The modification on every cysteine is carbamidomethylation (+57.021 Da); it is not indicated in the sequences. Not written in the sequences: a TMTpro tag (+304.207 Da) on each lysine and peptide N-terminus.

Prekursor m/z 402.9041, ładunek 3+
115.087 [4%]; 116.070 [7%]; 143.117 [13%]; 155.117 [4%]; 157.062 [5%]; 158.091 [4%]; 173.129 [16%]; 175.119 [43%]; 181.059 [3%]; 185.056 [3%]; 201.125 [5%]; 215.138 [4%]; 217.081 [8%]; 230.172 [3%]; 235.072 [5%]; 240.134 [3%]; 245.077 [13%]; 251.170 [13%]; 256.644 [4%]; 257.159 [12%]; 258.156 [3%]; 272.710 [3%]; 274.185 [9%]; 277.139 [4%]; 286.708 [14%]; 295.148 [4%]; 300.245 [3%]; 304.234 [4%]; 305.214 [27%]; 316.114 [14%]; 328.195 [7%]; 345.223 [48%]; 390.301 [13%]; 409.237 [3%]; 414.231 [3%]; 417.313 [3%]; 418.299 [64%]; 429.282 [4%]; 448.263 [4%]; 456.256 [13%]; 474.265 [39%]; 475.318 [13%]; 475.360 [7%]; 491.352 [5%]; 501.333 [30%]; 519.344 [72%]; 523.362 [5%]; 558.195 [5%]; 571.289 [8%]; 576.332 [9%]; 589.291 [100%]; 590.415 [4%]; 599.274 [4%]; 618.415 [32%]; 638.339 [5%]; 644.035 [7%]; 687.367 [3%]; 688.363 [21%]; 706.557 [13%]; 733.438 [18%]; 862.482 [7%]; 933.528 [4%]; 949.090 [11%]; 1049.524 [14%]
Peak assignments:
589.291  y(5)
519.344  b(2)
418.299  b(1)
345.223  y(3)
175.119  y(1)
474.265  y(4)
618.415  b(3)
501.333  b(2)-18
305.214  intact tag
688.363  y(6)
733.438  b(4)
316.114  DEA internal
456.256  y(4)-18
245.077  DE internal
390.301  a(1)
257.159  y(2)-17
274.185  y(2)
571.289  y(5)-18
217.081  DE-28 internal
328.195  y(3)-17
862.482  b(5)
491.352  a(2)
158.091  y(1)-17
933.528  b(6)
295.148  y(5)^2+
590.415  a(3)
Leading candidate: LTVDEAVR
Posterior probability: 99%
Share of listed intensity explained: 73%
Backbone bonds with an ion: 7 of 7
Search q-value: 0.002
From protein: Plectin (PLEC, Q15149)
Observed mass: 1205.690 Da
Order not fixed by the main ion series: none

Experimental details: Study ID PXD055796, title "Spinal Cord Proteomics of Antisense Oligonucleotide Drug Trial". Biological source: Homo sapiens. Recorded for this sample: run type: fraction series; material: spinal cord tissue; extract: high-pH reversed-phase peptide fraction; fraction: 62. Enzyme used for proteolysis: trypsin. Mass spectrometer Orbitrap Astral, fragmentation HCD.